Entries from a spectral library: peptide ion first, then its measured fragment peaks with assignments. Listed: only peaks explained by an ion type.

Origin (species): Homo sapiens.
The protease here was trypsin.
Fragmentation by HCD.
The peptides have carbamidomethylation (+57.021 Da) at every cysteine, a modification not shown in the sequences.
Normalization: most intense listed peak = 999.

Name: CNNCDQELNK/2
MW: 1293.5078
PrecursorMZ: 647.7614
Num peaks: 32
101.072 67 Q immonium
102.056 128 E immonium
129.103 848 y1-H2O
130.087 269 y1-NH3
133.044 999 a1
147.113 552 y1
243.147 73 y2-H2O
244.131 231 y2-NH3
257.070 89 b2-H2O
258.055 453 b2-NH3
261.156 873 y2
275.082 629 b2
372.098 257 b3-NH3
374.241 388 y3
389.125 265 b3
390.110 81 int(NCD)
485.278 96 y4-H2O
503.284 247 y4
532.135 63 b4-NH3
533.170 73 int(CDQE)
613.336 64 y5-H2O
614.317 161 y5-NH3
631.343 190 y5
638.756 79 precursor-H2O²⁺
639.254 128 precursor-NH3²⁺
664.184 96 b5
746.369 321 y6
904.262 108 b7-NH3
906.400 329 y7
1003.416 107 y8-NH3
1020.445 435 y8
1134.498 65 y9
Match probability: 0.99

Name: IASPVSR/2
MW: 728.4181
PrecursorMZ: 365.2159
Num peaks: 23
70.066 999 P immonium
72.082 333 V immonium
86.097 711 L/I immonium
112.088 39 R-NH3 immonium
157.098 17 int(SP-CO)
157.134 158 a2
159.078 32 int(AS)
175.120 86 y1
185.093 18 int(SP)
185.129 146 b2
197.129 17 int(PV)
229.641 101 y4²⁺
244.167 255 a3
254.150 22 b3-H2O
264.150 23 y5-H2O²⁺
272.165 17 b3
273.158 19 y5²⁺
299.672 16 y6-H2O²⁺
361.221 32 y3
458.274 90 y4
545.306 161 y5
598.335 18 y6-H2O
616.344 94 y6
Match probability: 0.99

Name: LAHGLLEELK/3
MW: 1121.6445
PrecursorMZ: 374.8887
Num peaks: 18
84.045 126 E-H2O immonium
84.082 140 K-NH3 immonium
86.097 999 L/I immonium
102.056 106 E immonium
110.072 106 H immonium
129.103 165 y1-H2O
130.087 143 y1-NH3
147.113 239 y1
260.197 174 y2
371.229 70 y3-H2O
379.210 104 b4
464.299 59 a5
469.773 30 y8²⁺
492.294 125 b5
500.273 65 y4-H2O
518.284 100 y4
631.363 34 y5
801.477 42 y7
Match probability: 0.99

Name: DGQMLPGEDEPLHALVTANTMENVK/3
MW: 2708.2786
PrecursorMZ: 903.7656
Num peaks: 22
186.088 66 int(GQ)
283.105 101 b3-H2O
301.115 715 b3
360.225 66 y3
373.193 62 int(QML)
399.152 89 int(PGED)
432.155 324 b4
528.198 145 int(PGEDE)
545.239 121 b5
835.401 69 y7
906.436 70 y8
1007.487 195 y9
1034.505 71 y19²⁺
1074.030 53 y20-H2O²⁺
1074.530 122 y20-NH3²⁺
1083.034 999 y20²⁺
1106.553 121 y10
1139.580 120 y21²⁺
1219.639 138 y11
1290.678 148 y12
1427.735 88 y13
1637.867 86 y15
Match probability: 0.99